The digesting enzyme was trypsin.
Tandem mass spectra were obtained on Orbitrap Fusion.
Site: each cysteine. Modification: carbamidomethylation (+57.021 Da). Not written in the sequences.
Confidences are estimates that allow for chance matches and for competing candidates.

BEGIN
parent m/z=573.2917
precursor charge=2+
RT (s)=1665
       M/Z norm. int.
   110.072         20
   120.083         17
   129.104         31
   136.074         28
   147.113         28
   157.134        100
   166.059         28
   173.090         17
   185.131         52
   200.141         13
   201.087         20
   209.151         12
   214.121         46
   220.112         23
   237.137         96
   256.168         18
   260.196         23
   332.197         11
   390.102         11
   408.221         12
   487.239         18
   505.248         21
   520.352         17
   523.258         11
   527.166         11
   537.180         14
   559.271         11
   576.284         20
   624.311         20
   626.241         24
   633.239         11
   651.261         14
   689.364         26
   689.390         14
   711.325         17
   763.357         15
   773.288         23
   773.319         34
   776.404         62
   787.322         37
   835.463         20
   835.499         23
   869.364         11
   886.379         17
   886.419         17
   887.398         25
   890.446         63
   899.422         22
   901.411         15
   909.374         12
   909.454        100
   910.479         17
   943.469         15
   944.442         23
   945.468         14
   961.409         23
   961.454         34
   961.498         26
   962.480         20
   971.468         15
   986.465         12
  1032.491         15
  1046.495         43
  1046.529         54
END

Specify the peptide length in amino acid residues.
Its length is 9 residues.

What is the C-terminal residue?
It is lysine (K).

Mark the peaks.
imm(H) = 110.07; imm(F) = 120.08; y1-H2O = 129.10; y1 = 147.11; b2 = 237.14; y2 = 260.20; y4 = 520.35; int. HCND = 527.17; int. CNDF = 537.18; b5 = 626.24; b7-NH3 = 869.36; b7 = 886.38; y7 = 909.45; y8 = 1046.50

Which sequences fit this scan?
VHCNDFLIK
Posterior probability: 0.98